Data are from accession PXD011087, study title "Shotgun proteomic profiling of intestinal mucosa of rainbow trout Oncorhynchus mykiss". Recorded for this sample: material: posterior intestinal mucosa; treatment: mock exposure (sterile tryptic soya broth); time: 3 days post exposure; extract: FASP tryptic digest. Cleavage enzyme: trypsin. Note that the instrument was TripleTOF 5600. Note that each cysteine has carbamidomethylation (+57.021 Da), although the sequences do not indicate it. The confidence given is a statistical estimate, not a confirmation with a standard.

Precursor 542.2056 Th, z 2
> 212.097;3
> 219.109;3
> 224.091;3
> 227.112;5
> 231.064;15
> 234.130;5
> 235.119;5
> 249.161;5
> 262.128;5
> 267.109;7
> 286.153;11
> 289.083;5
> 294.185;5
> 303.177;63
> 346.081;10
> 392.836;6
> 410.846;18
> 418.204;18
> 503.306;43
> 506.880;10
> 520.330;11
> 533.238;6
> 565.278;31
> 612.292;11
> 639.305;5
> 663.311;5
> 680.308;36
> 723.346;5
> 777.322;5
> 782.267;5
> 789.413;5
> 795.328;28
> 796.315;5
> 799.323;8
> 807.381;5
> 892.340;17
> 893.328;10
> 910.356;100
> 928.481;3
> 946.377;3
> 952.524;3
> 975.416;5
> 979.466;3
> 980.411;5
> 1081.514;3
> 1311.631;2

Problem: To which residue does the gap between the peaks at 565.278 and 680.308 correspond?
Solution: Gap of 115.030 observed, consistent with residue mass 115.027 for aspartate (D).

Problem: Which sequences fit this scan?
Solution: [Acetyl]-MDDDFDQR (prob. 0.99)

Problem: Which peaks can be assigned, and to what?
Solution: y2-NH3 at 286.153, b2 at 289.083, y2 at 303.177, y3 at 418.204, y4 at 565.278, y5 at 680.308, y6-H2O at 777.322, y6 at 795.328, y7-H2O at 892.340, y7-NH3 at 893.328, y7 at 910.356

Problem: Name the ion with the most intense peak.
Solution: That's y7 at m/z 910.356, in other words the last 7 residues (DDDFDQR), charge 1+.

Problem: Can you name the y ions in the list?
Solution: y2, y3, y4, y5, y6 and y7.

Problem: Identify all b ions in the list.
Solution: b2.

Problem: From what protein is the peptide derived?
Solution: Caldesmon 1b (A0A8C7UVZ1), residues 1 to 8; the same sequence is also encoded elsewhere (other genes: 1).